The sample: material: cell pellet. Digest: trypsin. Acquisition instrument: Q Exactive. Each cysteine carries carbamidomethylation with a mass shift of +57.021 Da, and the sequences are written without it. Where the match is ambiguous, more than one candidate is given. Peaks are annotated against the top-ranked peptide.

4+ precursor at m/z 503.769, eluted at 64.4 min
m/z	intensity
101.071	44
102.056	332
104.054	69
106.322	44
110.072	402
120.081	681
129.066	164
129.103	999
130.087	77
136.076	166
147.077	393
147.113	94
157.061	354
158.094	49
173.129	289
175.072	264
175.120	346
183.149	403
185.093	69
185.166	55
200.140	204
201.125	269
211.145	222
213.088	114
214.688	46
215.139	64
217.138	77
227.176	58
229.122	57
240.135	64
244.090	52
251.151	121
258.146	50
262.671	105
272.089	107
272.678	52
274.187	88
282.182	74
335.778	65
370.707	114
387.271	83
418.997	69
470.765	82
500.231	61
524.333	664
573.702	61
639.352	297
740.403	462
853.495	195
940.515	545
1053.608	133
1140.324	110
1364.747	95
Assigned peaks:
mz,ion
102.06,Imm-E
104.05,Imm-M
110.07,Imm-H
147.08,a2
157.06,b2-H2O
158.09,y1-NH3
173.13,LS-CO internal
175.07,b2
175.12,y1
183.15,PL-CO internal
185.09,DP-CO internal
200.14,AK internal
201.13,LS internal
211.15,PL internal
213.09,DP internal
215.14,LT internal
240.14,KE-H2O internal
251.15,HL internal
258.15,KE internal
262.67,y4^2
272.09,b3-H2O
274.19,y2
282.18,PLA internal
370.71,y6^2
387.27,y3
470.77,y8^2
500.23,b5
524.33,y4
639.35,y5
740.40,y6
853.50,y7
940.52,y8
1053.61,y9
Peptide: SSDPLAKEMLSLTDHLVR
Estimated confidence: confident
Other possibilities: -
Modifications: none
Bonds covered: 11 of 17
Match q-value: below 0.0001
Measured neutral mass: 2011.047 Da
Order not shown by the fragments: D3-L5, A6-M9